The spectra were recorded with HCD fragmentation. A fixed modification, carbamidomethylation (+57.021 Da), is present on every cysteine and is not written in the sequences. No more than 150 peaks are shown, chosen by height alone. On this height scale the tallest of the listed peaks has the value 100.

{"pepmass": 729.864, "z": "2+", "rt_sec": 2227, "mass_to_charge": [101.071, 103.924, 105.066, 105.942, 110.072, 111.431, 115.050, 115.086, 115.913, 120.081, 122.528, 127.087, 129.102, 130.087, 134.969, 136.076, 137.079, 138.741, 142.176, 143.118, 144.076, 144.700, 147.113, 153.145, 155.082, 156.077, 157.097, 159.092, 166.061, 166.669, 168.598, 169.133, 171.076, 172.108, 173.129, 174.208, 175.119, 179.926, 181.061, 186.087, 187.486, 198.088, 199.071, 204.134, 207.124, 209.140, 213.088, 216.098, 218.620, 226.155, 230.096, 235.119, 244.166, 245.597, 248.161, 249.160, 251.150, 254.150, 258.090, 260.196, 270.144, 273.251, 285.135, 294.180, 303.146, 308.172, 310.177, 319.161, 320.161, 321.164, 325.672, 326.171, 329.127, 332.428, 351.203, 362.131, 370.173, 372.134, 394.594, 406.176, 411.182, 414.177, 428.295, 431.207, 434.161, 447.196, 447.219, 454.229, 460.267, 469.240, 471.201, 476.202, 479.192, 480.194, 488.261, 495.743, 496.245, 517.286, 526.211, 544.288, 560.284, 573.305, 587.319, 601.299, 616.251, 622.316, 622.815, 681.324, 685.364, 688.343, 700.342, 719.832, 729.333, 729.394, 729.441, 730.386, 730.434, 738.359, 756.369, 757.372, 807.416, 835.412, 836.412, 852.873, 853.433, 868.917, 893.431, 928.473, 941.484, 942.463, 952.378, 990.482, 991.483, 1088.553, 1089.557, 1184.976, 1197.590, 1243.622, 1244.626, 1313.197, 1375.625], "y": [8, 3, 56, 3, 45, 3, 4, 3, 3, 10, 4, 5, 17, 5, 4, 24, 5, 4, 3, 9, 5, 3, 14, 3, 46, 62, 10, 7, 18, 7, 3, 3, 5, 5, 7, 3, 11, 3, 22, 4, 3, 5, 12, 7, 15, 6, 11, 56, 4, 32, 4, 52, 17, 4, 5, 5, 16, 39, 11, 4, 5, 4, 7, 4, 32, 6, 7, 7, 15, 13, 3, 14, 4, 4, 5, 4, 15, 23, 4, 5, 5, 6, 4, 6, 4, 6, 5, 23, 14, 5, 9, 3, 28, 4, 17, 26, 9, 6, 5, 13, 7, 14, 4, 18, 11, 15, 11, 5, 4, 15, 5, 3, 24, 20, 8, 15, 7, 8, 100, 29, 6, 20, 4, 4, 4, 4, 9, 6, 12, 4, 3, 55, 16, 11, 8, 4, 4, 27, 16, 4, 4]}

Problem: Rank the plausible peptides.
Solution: {"SQPGVPHPDIQFH": "99%"}

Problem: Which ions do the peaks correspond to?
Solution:
y1+: 156.077
y2+: 303.146
y3+: 431.207
y4+: 544.288
y6+: 756.369
y7+: 893.431
y7++: 447.219
y8+: 990.482
y8++: 495.743
y11+: 1243.622
y11++: 622.316
b2+: 216.098
b4+: 370.173
b5+: 469.240
y2-H2O+: 285.135
y3-NH3+: 414.177
y6-H2O+: 738.359
b2-H2O+: 198.088
b2-NH3+: 199.071
int(PGV): 254.150
int(PDI): 326.171
int(PGVP): 351.203
int(PHPD): 447.196
int(PDIQ): 454.229
int(PGVPH): 488.261
int(PHPDI): 560.284
int(PDIQF): 601.299
int(PHPDIQ): 688.343
imm(Q): 101.071
imm(H): 110.072
imm(F): 120.081
y8++ iso1: 496.245
y11++ iso1: 622.815
y6+ iso1: 757.372
y8+ iso1: 991.483
y11+ iso1: 1244.626

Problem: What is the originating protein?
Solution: Choline dehydrogenase, mitochondrial (CHDH, Q8NE62), residues 389 to 401.